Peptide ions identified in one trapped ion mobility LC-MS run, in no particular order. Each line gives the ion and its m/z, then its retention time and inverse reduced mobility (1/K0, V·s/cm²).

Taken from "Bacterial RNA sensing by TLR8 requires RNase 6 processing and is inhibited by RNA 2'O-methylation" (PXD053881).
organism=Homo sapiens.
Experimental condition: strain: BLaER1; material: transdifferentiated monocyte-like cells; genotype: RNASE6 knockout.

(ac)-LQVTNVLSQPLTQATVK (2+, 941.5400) RT 80.0 min; 1/K0 = 1.138
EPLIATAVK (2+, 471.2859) RT 33.0 min; 1/K0 = 0.813
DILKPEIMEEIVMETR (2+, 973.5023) RT 85.7 min; 1/K0 = 1.149
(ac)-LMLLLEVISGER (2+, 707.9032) RT 95.5 min; 1/K0 = 1.008
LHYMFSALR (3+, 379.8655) RT 46.7 min; 1/K0 = 0.731
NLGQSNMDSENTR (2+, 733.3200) RT 11.0 min; 1/K0 = 0.966
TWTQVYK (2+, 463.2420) RT 24.5 min; 1/K0 = 0.819
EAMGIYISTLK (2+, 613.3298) RT 62.6 min; 1/K0 = 0.904
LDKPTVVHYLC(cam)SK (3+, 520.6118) RT 33.3 min; 1/K0 = 0.835
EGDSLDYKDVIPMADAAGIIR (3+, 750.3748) RT 81.1 min; 1/K0 = 0.914
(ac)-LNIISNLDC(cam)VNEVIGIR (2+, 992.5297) RT 92.9 min; 1/K0 = 1.145
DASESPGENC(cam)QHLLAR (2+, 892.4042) RT 23.9 min; 1/K0 = 1.060
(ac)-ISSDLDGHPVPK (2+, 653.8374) RT 32.7 min; 1/K0 = 0.934
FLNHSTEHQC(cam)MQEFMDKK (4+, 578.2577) RT 30.7 min; 1/K0 = 0.836
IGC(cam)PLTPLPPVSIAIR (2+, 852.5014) RT 81.2 min; 1/K0 = 1.068
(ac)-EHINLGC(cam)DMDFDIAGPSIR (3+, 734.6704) RT 80.8 min; 1/K0 = 0.884
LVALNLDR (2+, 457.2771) RT 43.4 min; 1/K0 = 0.838
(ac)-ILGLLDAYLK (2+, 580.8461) RT 95.4 min; 1/K0 = 0.917